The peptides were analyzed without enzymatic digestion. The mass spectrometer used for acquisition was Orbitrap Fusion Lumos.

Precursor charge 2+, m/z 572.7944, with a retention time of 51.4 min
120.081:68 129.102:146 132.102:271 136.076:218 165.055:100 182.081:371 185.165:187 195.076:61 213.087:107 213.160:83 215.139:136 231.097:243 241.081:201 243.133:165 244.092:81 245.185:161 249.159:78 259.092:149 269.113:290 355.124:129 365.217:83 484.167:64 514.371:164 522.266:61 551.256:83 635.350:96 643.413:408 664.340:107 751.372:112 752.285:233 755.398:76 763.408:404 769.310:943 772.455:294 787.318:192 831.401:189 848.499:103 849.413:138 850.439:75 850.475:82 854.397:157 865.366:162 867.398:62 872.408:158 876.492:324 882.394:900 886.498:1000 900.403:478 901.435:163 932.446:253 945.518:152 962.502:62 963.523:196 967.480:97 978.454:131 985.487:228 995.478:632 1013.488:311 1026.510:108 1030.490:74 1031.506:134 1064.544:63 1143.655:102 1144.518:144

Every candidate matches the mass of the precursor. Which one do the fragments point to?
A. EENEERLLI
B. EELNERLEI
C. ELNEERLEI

Choice A, EENEERLLI. Count the b and y ions that match: 10 for A, 4 for B and 3 for C.

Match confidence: 99%
Fragment matches: 132.102 -> y1+, 245.185 -> y2+, 514.371 -> y4+, 643.413 -> y5+, 772.455 -> y6+, 886.498 -> y7+, 259.092 -> b2+, 787.318 -> b6+, 900.403 -> b7+, 1013.488 -> b8+, 241.081 -> b2-H2O+, 355.124 -> b3-H2O+, 484.167 -> b4-H2O+, 769.310 -> b6-H2O+, 882.394 -> b7-H2O+, 995.478 -> b8-H2O+, 231.097 -> a2+, 872.408 -> a7+, 985.487 -> a8+, 244.092 -> internal EN